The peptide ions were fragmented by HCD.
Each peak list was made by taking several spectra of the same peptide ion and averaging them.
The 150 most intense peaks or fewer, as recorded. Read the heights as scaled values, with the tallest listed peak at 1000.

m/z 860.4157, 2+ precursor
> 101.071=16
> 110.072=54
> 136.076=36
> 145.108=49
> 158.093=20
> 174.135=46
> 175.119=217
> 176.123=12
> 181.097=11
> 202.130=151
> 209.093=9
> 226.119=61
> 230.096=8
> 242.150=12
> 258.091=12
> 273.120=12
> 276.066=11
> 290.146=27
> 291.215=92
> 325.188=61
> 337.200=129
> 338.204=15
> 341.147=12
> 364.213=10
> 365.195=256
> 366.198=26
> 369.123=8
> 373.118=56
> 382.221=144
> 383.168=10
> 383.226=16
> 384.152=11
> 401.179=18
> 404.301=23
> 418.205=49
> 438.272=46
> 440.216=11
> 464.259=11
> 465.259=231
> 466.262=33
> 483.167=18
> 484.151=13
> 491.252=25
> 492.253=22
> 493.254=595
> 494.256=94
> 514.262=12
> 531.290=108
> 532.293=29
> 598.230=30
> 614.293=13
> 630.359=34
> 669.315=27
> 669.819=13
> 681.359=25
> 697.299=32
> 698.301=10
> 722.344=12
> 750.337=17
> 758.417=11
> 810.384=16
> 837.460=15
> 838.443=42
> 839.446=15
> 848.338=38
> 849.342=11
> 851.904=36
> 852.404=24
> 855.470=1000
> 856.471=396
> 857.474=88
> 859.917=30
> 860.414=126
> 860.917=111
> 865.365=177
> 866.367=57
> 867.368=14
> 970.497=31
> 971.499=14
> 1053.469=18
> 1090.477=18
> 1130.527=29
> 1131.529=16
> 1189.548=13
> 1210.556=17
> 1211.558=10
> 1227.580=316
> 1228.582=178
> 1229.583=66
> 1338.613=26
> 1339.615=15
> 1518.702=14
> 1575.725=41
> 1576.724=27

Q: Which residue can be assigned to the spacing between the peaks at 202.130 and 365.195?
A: A residue mass of 163.063, that of tyrosine (Y), matches the observed gap of 163.065.

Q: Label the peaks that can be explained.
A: 855.470: y7; 493.254: b3; 856.471: y7 iso1; 1227.580: y10; 365.195: b2; 465.259: a3; 175.119: y1; 1228.582: y10 iso1; 865.365: b6; 202.130: b1; 337.200: a2; 860.414: precursor 2+; 860.917: precursor 2+ iso1; 531.290: y4; 494.256: b3 iso1; 857.474: y7 iso2; 1229.583: y10 iso2; 226.119: internal-QP; 325.188: internal-PQV; 866.367: b6 iso1; 373.118: internal-PC(+57.02)D; 145.108: whole tag; 418.205: y3; 438.272: internal-PQVI; 174.135: a1; 838.443: y7-NH3; 848.338: b6-NH3; 851.904: precursor-NH3 2+; 136.076: imm(Y); 630.359: y5; 466.262: a3 iso1; 697.299: internal-PC(+57.02)DPQV; 970.497: y8; 598.230: internal-PC(+57.02)DPQ; 1130.527: y9; 532.293: y4 iso1; 669.315: y11-H2O 2+; 290.146: y2; 366.198: b2 iso1; 1338.613: y11-NH3; 681.359: internal-PQVIQD; 852.404: precursor-NH3 2+ iso1; 158.093: y1-NH3; 1090.477: b8; 401.179: y3-NH3; 750.337: b5; 1210.556: y10-NH3; 101.071: imm(Q); 1131.529: y9 iso1; 839.446: y7-NH3 iso1; 837.460: y7-H2O; 1339.615: y11-NH3 iso1; 338.204: a2 iso1; 1518.702: y12; 867.368: b6 iso2; 971.499: y8 iso1; 1189.548: b9; 614.293: y10 2+; 669.819: y11-H2O 2+ iso1; 273.120: y2-NH3; 258.091: internal-PC(+57.02); 341.147: internal-DPQ; 722.344: a5; 242.150: internal-IQ; 176.123: y1 iso1; 514.262: y4-NH3; 276.066: internal-C(+57.02)D; 440.216: internal-DPQV; 849.342: b6-NH3 iso1; 758.417: y6; 698.301: internal-PC(+57.02)DPQV iso1; 1211.558: y10-NH3 iso1; 230.096: internal-PC(+57.02)-CO

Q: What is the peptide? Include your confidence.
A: (+144.10)-GYQPC(+57.02)DPQVIQDR
Estimated confidence: 99%

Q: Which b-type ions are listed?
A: b1, b2, b3, b5, b6, b8 and b9.

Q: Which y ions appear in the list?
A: y1, y2, y3, y4, y5, y6, y7, y8, y9, y10 and y12.

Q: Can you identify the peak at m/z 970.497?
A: m/z 970.497 is y8: the last 8 residues (DPQVIQDR), charge 1+.